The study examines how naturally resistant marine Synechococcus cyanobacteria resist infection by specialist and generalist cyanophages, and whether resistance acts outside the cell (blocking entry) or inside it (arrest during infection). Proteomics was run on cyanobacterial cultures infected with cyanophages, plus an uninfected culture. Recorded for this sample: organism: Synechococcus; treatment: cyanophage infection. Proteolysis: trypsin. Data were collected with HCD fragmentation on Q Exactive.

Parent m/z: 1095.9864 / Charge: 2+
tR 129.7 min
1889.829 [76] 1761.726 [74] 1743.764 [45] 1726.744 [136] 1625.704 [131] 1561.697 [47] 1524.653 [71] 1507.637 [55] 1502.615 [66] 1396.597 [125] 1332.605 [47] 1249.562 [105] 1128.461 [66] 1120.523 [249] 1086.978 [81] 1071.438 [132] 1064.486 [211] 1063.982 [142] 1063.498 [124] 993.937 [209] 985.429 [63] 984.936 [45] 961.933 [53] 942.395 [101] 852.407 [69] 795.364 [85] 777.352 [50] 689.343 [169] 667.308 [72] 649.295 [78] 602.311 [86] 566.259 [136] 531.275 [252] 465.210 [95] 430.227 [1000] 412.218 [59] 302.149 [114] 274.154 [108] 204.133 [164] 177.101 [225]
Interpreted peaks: {"204.133": "y2", "430.227": "y4", "531.275": "y5", "602.311": "y6", "689.343": "y7", "852.407": "y8", "1063.498": "y10", "1120.523": "y11", "1249.562": "y12", "1396.597": "y13", "1524.653": "y14", "1625.704": "y15", "1726.744": "y16", "1889.829": "y17", "993.937": "y18++", "302.149": "b2", "465.210": "b3", "566.259": "b4", "667.308": "b5", "795.364": "b6", "942.395": "b7", "1071.438": "b8", "1128.461": "b9", "1502.615": "b12", "1761.726": "b15", "412.218": "y4-H2O", "1332.605": "y13-CH4SO", "1507.637": "y14-NH3", "1561.697": "y15-CH4SO", "961.933": "y18-CH4SO++", "984.936": "y18-H2O++", "985.429": "y18-NH3++", "649.295": "b5-H2O", "777.352": "b6-H2O", "177.101": "a1", "274.154": "a2", "1063.982": "precursor-CH4SO++", "1086.978": "precursor-H2O++", "1064.486": "precursor-CH4SO++ isotope"}
Best hit: [Carbamidomethyl]-FPYTTQM[Oxidation]EGPNYSATPEGK
Conf.: 0.80
Observed mass: 2189.958 Da